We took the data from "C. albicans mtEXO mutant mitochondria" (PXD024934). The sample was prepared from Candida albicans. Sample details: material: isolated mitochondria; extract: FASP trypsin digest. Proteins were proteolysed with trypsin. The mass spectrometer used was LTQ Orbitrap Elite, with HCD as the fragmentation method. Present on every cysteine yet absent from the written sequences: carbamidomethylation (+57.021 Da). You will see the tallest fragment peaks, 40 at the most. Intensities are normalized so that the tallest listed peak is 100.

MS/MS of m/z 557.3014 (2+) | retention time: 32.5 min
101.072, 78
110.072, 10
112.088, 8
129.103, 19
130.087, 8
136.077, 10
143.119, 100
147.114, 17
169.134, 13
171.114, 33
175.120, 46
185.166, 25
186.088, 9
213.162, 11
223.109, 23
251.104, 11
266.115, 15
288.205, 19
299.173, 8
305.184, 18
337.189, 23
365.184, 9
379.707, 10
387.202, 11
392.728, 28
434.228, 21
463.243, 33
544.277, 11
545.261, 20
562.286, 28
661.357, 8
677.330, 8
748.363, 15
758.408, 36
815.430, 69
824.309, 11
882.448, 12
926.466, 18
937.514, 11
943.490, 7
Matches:
1. GLQGPVQEGTK [firm, 99%]
Modifications: none | Formula: C47H80N14O17 | Theoretical neutral mass: 1112.5826 Da | Precursor error: +5.1 ppm | Share of listed intensity explained: 63% | Bond coverage: 8 of 10 | Taxon: Candida albicans | Precursor neutral mass: 1112.588 Da | Order taken from the database: G1-L2, G9-T10
Labelled peaks: 143.119 -> a2; 101.072 -> imm. Q; 815.430 -> y8; 758.408 -> y7; 171.114 -> b2; 463.243 -> y9-18^2+; 562.286 -> y5; 434.228 -> y4; 545.261 -> y5-17; 129.103 -> y1-18; 926.466 -> y9-17; 305.184 -> y3; 147.114 -> y1; 544.277 -> y5-18; 379.707 -> y7^2+; 186.088 -> internal QG; 130.087 -> y1-17; 661.357 -> y6; 299.173 -> b3; 943.490 -> y9